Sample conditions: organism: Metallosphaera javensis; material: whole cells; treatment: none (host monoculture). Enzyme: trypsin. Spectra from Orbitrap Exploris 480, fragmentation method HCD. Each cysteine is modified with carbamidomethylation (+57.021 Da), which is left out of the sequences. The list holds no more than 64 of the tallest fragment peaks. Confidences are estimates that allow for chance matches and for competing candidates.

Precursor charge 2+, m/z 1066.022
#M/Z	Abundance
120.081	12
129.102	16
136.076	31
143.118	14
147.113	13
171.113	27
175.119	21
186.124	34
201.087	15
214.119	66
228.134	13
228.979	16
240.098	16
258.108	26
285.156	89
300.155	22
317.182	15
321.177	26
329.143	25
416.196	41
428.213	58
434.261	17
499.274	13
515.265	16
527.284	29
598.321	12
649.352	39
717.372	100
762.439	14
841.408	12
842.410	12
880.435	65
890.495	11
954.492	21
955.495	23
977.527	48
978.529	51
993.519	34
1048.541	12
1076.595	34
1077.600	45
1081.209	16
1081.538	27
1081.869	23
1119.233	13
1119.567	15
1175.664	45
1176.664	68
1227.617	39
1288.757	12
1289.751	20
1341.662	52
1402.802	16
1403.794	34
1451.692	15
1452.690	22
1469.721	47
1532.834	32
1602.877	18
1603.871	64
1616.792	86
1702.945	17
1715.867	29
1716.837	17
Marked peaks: 120.081 immonium F; 136.076 immonium Y; 143.118 internal VA-CO; 171.113 internal VA; 175.119 y1; 186.124 a2; 214.119 b2; 285.156 b3; 416.196 b4; 515.265 b5; 717.372 y6; 880.435 y7; 993.519 y8; 1227.617 y10; 1341.662 y11; 1452.690 y12-NH3; 1469.721 y12; 1616.792 y13; 1715.867 y14
Best match: NVAMVFQNYALYPNMTVR [99%]
Molecular formula: C96H147N25O26S2 | Cleavages seen: 11 of 17 | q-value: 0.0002